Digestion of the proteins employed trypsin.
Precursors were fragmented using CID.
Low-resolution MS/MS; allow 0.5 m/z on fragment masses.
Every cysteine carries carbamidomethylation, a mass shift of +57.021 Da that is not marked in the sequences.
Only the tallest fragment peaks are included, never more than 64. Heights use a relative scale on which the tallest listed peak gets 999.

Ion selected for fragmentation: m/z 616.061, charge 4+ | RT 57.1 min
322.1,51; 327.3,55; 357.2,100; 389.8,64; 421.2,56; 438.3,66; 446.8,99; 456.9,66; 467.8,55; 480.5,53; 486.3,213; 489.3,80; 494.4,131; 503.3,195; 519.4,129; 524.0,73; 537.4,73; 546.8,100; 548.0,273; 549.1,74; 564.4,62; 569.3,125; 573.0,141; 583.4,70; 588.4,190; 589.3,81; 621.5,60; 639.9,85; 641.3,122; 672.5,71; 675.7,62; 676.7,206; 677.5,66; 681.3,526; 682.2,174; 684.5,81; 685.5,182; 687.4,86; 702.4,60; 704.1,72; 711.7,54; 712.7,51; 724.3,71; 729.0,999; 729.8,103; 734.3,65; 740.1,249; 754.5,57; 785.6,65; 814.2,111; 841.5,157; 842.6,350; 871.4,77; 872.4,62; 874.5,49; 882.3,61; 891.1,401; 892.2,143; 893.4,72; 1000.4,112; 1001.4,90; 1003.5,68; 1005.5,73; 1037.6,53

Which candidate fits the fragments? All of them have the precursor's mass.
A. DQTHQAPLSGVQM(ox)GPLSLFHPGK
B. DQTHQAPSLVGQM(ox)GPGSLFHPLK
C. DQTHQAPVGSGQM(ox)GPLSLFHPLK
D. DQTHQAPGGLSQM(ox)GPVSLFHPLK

DQTHQAPGGLSQM(ox)GPVSLFHPLK, choice D. Matched b and y ion counts: 10 for A, 14 for B, 16 for C and 31 for D.

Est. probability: 99%
Matched peaks:
| m/z | ion |
|---|---|
| 357.2 | y3 |
| 421.2 | y7++ |
| 446.8 | b9++ |
| 486.3 | y13+++ |
| 494.4 | y4 or b10-H2O++ |
| 503.3 | b10++ |
| 519.4 | y9++ |
| 546.8 | b11++ |
| 548.0 | y10++ |
| 621.5 | y11++ |
| 641.3 | y5 |
| 681.3 | b6 |
| 682.2 | b6 M+1 |
| 684.5 | b13++ |
| 685.5 | y12++ |
| 729.0 | y13++ |
| 740.1 | y21+++ |
| 754.5 | y6 |
| 785.6 | y14++ |
| 814.2 | y15++ |
| 841.5 | y7 |
| 842.6 | y16++ |
| 891.1 | y17++ |
| 1005.5 | b10 |
| 1037.6 | y9 |